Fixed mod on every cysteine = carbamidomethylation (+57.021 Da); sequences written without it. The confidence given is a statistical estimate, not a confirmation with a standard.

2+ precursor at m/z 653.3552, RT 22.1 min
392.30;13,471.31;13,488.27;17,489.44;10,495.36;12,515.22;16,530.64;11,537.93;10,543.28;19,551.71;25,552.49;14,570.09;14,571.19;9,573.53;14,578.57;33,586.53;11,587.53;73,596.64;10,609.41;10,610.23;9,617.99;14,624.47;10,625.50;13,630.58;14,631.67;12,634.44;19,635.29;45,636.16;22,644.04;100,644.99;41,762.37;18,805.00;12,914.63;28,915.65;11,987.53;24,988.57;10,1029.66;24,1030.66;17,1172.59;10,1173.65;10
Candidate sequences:
1. IYDPIKTAQGSL, probability 99%
Mass error: -1.4 ppm; Share of listed intensity explained: 24%; Protein match: Eukaryotic translation initiation factor 3 subunit H (EIF3H, O15372); Position in protein: 151-162; Organism: Homo sapiens; Stretches of unproven order: I1-Y2, P4-L12
Ion assignments:
392.30,b3
471.31,b4-H2O
644.04,prec-H2O²⁺
914.63,y9
915.65,y9 13C
1029.66,y10

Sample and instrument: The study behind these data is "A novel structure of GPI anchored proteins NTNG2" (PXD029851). Derived from Homo sapiens. Sample details: strain: Expi293F; material: purified protein from PI-PLC-released cell supernatant; genotype: transient expression of HA-NTNG2; extract: HA affinity purification, in-gel chymotrypsin digest. Digestion was done with chymotrypsin. What were the spectra measured on? LTQ Orbitrap Velos. Fragments were measured at unit resolution, so match them within 0.5 m/z.